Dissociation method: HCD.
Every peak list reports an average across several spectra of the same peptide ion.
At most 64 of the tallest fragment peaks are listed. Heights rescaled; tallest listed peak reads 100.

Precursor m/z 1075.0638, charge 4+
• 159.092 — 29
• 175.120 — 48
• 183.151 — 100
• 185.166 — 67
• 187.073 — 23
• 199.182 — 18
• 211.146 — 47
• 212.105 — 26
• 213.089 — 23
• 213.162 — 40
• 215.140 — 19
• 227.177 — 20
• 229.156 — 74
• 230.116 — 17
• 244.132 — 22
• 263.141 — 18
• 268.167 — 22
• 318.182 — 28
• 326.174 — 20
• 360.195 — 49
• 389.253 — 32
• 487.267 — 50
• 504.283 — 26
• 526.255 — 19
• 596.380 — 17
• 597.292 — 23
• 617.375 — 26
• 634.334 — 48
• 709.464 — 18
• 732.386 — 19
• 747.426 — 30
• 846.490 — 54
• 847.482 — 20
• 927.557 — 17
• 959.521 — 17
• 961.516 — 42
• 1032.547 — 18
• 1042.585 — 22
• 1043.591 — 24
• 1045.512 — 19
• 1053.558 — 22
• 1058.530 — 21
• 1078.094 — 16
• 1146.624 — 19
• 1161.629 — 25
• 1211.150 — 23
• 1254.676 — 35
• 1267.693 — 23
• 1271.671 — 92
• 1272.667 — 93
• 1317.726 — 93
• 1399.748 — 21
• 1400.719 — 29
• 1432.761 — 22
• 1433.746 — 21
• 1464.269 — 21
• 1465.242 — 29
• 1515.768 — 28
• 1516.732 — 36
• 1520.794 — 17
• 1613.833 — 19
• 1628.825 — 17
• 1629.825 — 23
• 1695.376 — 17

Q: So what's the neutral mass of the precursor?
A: 4296.226 Da, found by subtracting 1.00728 from the m/z and multiplying the difference by 4.

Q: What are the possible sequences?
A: LVPLGEEAVYWLETYLEHGRPWLLN[Deamidated]GVSIDVLFPSQR (0.99)

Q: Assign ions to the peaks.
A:
175.12 → y1
487.27 → y4
244.13 → y4++
634.33 → y5
747.43 → y6
846.49 → y7
961.52 → y8
1161.63 → y10
1317.73 → y12
1432.76 → y13
1078.09 → y19++
1146.62 → y20++
1211.15 → y21++
1267.69 → y22++
1399.75 → y24++
1464.27 → y25++
1520.79 → y26++
1613.83 → y27++
1695.38 → y28++
213.16 → b2
1053.56 → b10-H2O
185.17 → a2
268.17 → int PLG
526.26 → int PLGEE
597.29 → int PLGEEA
159.09 → imm(W)
847.48 → y7 iso1
1433.75 → y13 iso1

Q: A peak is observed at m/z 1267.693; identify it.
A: The signal at m/z 1267.693 is annotated y22++: the last 22 residues (LEHGRPWLLNGVSIDVLFPSQR), charge 2+.

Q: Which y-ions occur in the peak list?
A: y1, y4, y5, y6, y7, y8, y10, y12, y13, y19, y20, y21, y22, y24, y25, y26, y27 and y28.

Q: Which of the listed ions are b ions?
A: b2.